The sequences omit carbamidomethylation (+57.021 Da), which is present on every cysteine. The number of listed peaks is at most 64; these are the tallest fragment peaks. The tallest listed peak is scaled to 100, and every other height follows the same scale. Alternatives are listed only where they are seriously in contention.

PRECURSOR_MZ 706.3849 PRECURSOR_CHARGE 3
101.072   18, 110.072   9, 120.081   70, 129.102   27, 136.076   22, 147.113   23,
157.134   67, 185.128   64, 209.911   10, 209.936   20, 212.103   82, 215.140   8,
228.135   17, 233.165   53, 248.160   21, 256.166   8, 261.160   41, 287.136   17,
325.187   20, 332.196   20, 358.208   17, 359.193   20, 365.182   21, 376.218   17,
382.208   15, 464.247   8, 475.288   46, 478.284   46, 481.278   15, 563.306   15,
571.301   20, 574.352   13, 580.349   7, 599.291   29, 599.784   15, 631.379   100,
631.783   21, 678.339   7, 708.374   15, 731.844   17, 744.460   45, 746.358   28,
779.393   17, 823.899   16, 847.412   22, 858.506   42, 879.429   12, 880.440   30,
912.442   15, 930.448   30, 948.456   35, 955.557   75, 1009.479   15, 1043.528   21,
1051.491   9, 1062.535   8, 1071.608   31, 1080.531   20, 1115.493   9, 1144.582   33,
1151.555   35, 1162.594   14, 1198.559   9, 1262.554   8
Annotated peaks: 147.113: y1 +K, 248.160: y2 +T, 376.218: y3 +Q, 475.288: y4 +V, 574.352: y5 +V, 631.379: y6 +G, 744.460: y7 +L, 858.506: y8 +N, 955.557: y9 +P, 478.284: y9^2+, 185.128: b2 +IA, 599.291: b5 +NYH, 746.358: b6 +F, 847.412: b7 +T, 948.456: b8 +T, 1162.594: b10 +LT, 129.102: y1-18, 358.208: y3-18, 359.193: y3-17, 930.448: b8-18, 1043.528: b9-18, 1144.582: b10-18, 678.339: b12-18^2+, 157.134: a2, 571.301: a5, 212.103: int(PN), 215.140: int(TL), 228.135: int(NL), 256.166: int(GVV), 325.187: int(PNL), 382.208: int(PNLG), 481.278: int(PNLGV), 580.349: int(PNLGVV), 101.072: Imm-Q, 110.072: Imm-H, 120.081: Imm-F, 136.076: Imm-Y
Top candidate: IANYHFTTLTPNLGVVQTK, probability 99%
Calculated mass: 2116.1317 Da
Mass error: +0.6 ppm
Species: Clostridioides difficile
Precursor neutral mass: 2116.133 Da

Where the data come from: The sample is from Clostridioides difficile 630. Recorded for this sample: strain: 630; material: spores; extract: total spore proteins, urea 8 M. Proteolysis: trypsin. Mass spectrometer Q Exactive HF, fragmentation HCD.